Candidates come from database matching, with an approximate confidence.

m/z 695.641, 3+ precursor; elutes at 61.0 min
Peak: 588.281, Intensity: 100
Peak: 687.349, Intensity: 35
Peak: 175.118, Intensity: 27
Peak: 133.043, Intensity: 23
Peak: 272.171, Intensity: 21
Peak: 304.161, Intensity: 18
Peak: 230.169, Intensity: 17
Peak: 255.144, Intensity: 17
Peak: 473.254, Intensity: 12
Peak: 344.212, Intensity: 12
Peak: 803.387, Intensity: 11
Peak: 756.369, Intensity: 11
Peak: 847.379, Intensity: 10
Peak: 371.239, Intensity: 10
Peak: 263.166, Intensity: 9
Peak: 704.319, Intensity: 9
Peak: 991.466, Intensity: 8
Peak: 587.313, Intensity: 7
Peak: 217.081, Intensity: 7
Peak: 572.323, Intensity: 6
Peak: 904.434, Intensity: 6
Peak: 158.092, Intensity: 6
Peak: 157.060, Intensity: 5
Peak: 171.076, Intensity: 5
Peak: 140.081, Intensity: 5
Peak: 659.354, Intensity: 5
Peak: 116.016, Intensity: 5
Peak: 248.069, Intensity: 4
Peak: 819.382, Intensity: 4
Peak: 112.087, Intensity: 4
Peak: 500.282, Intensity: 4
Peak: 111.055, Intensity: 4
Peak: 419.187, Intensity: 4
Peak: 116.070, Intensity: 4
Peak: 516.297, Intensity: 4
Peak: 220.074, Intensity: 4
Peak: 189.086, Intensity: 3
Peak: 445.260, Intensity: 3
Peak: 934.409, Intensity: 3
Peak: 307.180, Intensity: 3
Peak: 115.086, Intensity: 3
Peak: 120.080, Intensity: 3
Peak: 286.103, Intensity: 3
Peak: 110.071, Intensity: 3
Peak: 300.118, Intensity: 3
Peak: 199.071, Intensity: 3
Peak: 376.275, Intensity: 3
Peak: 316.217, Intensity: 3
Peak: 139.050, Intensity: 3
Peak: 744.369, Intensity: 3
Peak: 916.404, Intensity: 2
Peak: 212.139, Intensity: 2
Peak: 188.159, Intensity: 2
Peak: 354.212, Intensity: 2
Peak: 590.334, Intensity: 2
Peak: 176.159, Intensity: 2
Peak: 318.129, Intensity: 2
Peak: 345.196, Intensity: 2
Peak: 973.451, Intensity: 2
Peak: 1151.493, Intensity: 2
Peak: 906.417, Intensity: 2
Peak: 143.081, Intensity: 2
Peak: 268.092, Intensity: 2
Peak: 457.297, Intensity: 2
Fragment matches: 175.118 (y1) | 272.171 (y2) | 371.239 (y3) | 500.282 (y4) | 587.313 (y5) | 803.387 (y7) | 904.434 (y8) | 991.466 (y9) | 1151.493 (y10) | 344.212 (b1) | 473.254 (b2) | 588.281 (b3) | 687.349 (b4) | 847.379 (b5) | 934.409 (b6) | 158.092 (y1-NH3) | 255.144 (y2-NH3) | 354.212 (y3-NH3) | 973.451 (y9-H2O) | 916.404 (b6-H2O) | 316.217 (a1) | 445.260 (a2) | 659.354 (a4) | 819.382 (a5) | 906.417 (a6) | 171.076 (internal ST-H2O) | 189.086 (internal ST) | 199.071 (internal TD-H2O) | 217.081 (internal TD) | 220.074 (internal C(+57.02)S-CO) | 248.069 (internal C(+57.02)S) | 300.118 (internal TDT-H2O) | 318.129 (internal TDT) | 112.087 (R-NH3 immonium) | 133.043 (C(cam) immonium) | 230.169 (whole tag)
Rank 1: (+229.16)-NEDVC(+57.02)SC(+57.02)STDTSEVPR
Probability: 0.99
Mods: a TMT 6/10/11-plex tag on the N-terminus, carbamidomethylation on C5 and carbamidomethylation on C7
Chemical formula: C78[13C]4H134N23[15N]O35S2
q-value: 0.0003
Source protein: Nuclear pore complex protein Nup153 (NUP153, P49790)
Position in protein: 62-77
Taxon: Homo sapiens
Looks chimeric with: (+229.16)-NLDDGIDDER (2+, m/z 695.84): 304.161 (y2) | 419.187 (y3) | 457.297 (b2) | 572.323 (b3) | 704.319 (y6) | 744.369 (b5)

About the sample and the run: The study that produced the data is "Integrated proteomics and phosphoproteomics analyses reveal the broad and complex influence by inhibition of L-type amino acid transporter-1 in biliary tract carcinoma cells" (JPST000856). Organism: Homo sapiens. Proteins were cut into peptides with trypsin. Spectrometer: Q Exactive.